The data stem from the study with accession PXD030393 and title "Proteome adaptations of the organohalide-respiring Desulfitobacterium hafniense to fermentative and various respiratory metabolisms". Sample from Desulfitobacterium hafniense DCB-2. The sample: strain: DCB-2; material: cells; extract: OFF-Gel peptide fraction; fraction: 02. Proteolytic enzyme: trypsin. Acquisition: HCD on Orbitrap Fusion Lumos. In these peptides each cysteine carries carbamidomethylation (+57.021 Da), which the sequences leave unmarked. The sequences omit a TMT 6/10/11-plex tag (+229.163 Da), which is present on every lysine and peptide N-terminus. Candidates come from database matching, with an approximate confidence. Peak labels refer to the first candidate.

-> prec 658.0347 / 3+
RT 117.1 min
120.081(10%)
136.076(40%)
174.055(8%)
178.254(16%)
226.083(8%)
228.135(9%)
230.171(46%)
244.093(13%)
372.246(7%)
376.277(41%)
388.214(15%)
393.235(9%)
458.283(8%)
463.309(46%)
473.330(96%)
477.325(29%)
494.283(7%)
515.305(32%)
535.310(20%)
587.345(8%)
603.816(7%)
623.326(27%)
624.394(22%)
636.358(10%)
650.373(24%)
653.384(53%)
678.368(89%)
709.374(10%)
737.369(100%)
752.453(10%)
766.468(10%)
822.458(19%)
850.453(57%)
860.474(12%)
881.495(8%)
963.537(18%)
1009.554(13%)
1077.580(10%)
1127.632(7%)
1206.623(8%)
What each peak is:
136.08 → imm. Y
226.08 → EN-18 internal
228.14 → NI internal
230.17 → tag ion
244.09 → EN internal
376.28 → y1
393.24 → b1
463.31 → y2
494.28 → b2
623.33 → b3
636.36 → y3-17
653.38 → y3
709.37 → a4
737.37 → b4
766.47 → y4
822.46 → a5
850.45 → b5
963.54 → b6
1009.55 → y6
1077.58 → b7
1206.62 → b8
Best candidate: YTENILNEIW[+3.9949]SK
Reliability: probable
Precursor error: +5.3 ppm
Bond coverage: 11 of 11
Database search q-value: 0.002
Protein match: 2-dehydropantoate 2-reductase (Dhaf_0294, B8G0U3)
Taxon: Desulfitobacterium hafniense
Precursor neutral mass: 1971.082 Da